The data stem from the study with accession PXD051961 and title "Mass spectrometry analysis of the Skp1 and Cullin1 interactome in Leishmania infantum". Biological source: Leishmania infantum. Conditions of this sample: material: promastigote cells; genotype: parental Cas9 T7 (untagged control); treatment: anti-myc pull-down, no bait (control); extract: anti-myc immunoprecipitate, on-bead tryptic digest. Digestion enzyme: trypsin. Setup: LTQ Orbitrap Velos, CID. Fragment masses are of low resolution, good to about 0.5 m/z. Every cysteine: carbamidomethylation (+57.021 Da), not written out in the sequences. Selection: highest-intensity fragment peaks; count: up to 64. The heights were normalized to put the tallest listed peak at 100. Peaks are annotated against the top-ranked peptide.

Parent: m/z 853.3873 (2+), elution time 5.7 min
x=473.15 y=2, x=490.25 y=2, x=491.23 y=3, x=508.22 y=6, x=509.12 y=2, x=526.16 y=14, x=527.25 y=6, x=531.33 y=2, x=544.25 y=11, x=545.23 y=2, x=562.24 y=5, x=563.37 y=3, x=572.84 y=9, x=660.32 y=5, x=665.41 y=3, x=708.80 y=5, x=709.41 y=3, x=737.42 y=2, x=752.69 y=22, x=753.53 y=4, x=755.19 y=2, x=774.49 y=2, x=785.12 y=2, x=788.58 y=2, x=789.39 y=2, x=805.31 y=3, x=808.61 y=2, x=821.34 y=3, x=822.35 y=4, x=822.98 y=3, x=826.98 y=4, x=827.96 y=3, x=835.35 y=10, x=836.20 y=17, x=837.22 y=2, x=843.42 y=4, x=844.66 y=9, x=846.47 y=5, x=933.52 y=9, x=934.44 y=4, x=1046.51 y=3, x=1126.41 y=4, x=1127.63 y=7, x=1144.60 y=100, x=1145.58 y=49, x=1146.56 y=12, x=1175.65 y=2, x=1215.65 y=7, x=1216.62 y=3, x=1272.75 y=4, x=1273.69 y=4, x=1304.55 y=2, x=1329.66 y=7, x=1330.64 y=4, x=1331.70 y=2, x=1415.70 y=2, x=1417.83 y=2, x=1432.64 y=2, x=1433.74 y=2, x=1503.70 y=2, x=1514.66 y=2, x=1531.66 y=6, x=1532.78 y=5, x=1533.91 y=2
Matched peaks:
- 531.33: y4+
- 660.32: y5+
- 789.39: y6+
- 846.47: y7+
- 933.52: y8+
- 1144.60: y10+
- 572.84: y10++
- 1215.65: y11+
- 1272.75: y12+
- 1329.66: y13+
- 665.41: y13++
- 752.69: y15++
- 491.23: b6+
- 562.24: b7+
- 1046.51: b12+
- 1432.64: b15+
- 1531.66: b16+
- 1127.63: y10-NH3+
- 544.25: b7-H2O+
- 843.42: b10-NH3+
- 1514.66: b16-NH3+
- 844.66: prec-H2O++
- 545.23: b7-H2O+ isotope
- 934.44: y8+ isotope
- 1145.58: y10+ isotope
- 1216.62: y11+ isotope
- 1330.64: y13+ isotope
- 1433.74: b15+ isotope
- 1532.78: b16+ isotope
Best hit: TTSSGGAPNSGEEQEVR (confidence 99%)
Molecular formula: C66H108N22O31
Calculated monoisotopic mass: 1704.7551 Da
Precursor error: +2.9 ppm
Intensity explained: 68%
Cleavages seen: 12 of 16
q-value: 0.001
Organism: Leishmania infantum
Residues the ladder does not order: P8-N9, Q14-E15